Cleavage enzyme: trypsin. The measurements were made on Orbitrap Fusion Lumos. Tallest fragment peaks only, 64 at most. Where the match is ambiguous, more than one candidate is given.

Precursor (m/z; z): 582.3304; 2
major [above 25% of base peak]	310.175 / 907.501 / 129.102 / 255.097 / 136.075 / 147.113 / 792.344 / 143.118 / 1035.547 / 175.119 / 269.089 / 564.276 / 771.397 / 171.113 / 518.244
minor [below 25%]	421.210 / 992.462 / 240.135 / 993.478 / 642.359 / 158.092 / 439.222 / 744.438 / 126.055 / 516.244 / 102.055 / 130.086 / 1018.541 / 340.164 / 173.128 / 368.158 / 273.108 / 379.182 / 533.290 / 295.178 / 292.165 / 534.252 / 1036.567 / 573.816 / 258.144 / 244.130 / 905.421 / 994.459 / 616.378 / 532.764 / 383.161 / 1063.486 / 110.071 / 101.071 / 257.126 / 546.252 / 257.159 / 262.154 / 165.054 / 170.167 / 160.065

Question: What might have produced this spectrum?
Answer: KQYQQIISR, confident

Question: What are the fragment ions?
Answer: y7 at 907.501, immonium Y at 136.075, y8 at 1035.547, y1 at 175.119, b2-17 at 240.135, y1-17 at 158.092, y6 at 744.438, y8-17 at 1018.541, p-17(2+) at 573.816, y5 at 616.378, immonium Q at 101.071, b2 at 257.159, y2 at 262.154

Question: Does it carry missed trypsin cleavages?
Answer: 1, on the C-terminal side of K1.